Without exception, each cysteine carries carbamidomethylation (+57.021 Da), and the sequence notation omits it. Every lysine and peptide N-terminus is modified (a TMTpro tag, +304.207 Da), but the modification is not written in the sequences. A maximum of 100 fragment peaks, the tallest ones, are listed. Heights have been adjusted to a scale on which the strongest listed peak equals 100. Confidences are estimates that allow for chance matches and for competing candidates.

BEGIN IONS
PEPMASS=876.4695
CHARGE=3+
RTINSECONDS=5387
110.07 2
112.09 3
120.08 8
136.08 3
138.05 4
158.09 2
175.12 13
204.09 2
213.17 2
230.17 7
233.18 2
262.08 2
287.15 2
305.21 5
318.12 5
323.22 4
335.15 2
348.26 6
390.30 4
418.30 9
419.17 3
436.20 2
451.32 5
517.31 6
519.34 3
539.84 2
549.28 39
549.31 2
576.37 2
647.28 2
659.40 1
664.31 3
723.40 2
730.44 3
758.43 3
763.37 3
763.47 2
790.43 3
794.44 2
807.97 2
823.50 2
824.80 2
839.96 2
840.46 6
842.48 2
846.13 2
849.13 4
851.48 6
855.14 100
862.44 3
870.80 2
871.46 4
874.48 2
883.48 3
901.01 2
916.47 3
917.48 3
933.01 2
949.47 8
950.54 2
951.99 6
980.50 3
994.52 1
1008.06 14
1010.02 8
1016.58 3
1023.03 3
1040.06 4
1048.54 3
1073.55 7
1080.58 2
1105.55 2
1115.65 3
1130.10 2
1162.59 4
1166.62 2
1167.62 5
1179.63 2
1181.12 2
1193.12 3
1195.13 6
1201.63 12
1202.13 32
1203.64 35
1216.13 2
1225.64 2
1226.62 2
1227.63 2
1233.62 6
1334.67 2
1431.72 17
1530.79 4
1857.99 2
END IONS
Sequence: LTGM[Oxidation]AFRVPTANVSVVDLTCR, probability 99%
Formula: C107[13C]7H192N30[15N]2O34S2
Monoisotopic mass: 2626.3896 Da
Explained intensity: 55%
Bonds covered: 19 of 20
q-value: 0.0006
Protein match: Glyceraldehyde-3-phosphate dehydrogenase (GAPDH, P04406)
Organism: Homo sapiens
Precursor neutral mass: 2626.387 Da
Order not shown by the fragments: F6-R7
Explained peaks:
imm R-NH3: 112.09
imm F: 120.08
y1-NH3+: 158.09
y1+: 175.12
whole tag: 305.21
y2-NH3+: 318.12
y2+: 335.15
a1+: 390.30
b1+: 418.30
y3-NH3+: 419.17
y3+: 436.20
b2+: 519.34
y4+: 549.28
b7++: 549.31
b3+: 576.37
y5-NH3+: 647.28
b4-CH4SO+: 659.40
y5+: 664.31
b4+: 723.40
b5-CH4SO+: 730.44
y6+: 763.37
b12++: 790.43
b5+: 794.44
b13++: 839.96
prec-CH4SO+++: 855.14
y7+: 862.44
prec-NH3+++: 870.80
b14-H2O++: 874.48
b14++: 883.48
y16++: 917.48
b15++: 933.01
y8+: 949.47
b17++: 1040.06
y9+: 1048.54
y20-CH4SO++: 1073.55
b7-NH3+: 1080.58
y20++: 1105.55
y10+: 1162.59
y11+: 1233.62
y12+: 1334.67
y13+: 1431.72
y14+: 1530.79

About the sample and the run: Sample source (organism): Homo sapiens. Digestion: trypsin. Peptides were fragmented with HCD and the spectra were recorded on Orbitrap Exploris 480.